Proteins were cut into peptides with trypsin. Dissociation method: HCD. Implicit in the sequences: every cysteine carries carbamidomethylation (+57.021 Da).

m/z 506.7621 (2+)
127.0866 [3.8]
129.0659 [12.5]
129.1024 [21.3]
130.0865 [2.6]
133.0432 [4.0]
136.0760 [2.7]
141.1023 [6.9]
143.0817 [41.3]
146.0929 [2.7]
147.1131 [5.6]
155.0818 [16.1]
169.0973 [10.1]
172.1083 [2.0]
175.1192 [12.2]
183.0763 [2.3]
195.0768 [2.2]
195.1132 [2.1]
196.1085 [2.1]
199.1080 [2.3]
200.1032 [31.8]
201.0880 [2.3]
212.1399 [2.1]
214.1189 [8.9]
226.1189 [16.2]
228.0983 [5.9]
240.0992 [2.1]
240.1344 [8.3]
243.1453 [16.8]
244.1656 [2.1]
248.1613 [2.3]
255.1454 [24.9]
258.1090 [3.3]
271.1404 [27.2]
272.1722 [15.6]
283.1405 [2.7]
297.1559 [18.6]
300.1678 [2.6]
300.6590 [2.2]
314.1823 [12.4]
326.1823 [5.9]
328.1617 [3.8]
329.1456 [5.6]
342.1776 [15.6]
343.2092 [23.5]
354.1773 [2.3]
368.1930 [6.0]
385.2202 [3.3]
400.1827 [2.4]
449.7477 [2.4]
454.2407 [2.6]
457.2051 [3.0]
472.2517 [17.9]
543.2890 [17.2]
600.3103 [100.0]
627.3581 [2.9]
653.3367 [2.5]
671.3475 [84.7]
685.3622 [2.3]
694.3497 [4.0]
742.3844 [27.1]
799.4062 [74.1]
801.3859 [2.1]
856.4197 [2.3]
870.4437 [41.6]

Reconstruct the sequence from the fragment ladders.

A precursor at m/z 506.7621 with charge 2+ means a neutral mass of 1011.510 Da.

y series, reading in from the C-terminus, initial value water plus a proton (19.018):
y1 175.1192: +156.1014 = R
y2 272.1722: +97.0530 = P
y3 343.2092: +71.0370 = A
y4 472.2517: +129.0425 = E
y5 543.2890: +71.0373 = A
y6 600.3103: +57.0213 = G
y7 671.3475: +71.0372 = A
y8 742.3844: +71.0369 = A
y9 799.4062: +57.0218 = G
y10 870.4437: +71.0375 = A
Remainder from the last y ion to MH+: 142.07 = possibly A + A

b ions: N-terminus first, starting mass one proton (1.007):
b2 143.0817: +142.0744 = possibly A + A
b3 214.1189: +71.0372 = A
b4 271.1404: +57.0215 = G
b5 342.1776: +71.0372 = A

These singly charged ions give only part of the sequence: {142.0744}AGAAGAEAPR.

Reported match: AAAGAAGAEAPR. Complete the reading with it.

142.0744 = AA (calculated 142.074)
Its calculated mass is 1011.510 Da, and the precursor gives 1011.510.

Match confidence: very strong
Fragment assignments:
600.3103	y6
671.3475	y7
799.4062	y9
870.4437	y10
143.0817	b2
200.1032	int. AAG
271.1404	b4
742.3844	y8
255.1454	y2-NH3
343.2092	y3
472.2517	y4
543.2890	y5
243.1453	a4
272.1722	y2
342.1776	b5
129.0659	int. AG
314.1823	a5
175.1192	y1
169.0973	int. AP
214.1189	b3
141.1023	int. AP-CO
326.1823	y3-NH3
329.1456	int. AGAE
258.1090	int. GAE
454.2407	y4-H2O
653.3367	y7-H2O
201.0880	int. AE
183.0763	int. AE-H2O
300.6590	y6++
196.1085	b3-H2O
240.0992	int. GAE-H2O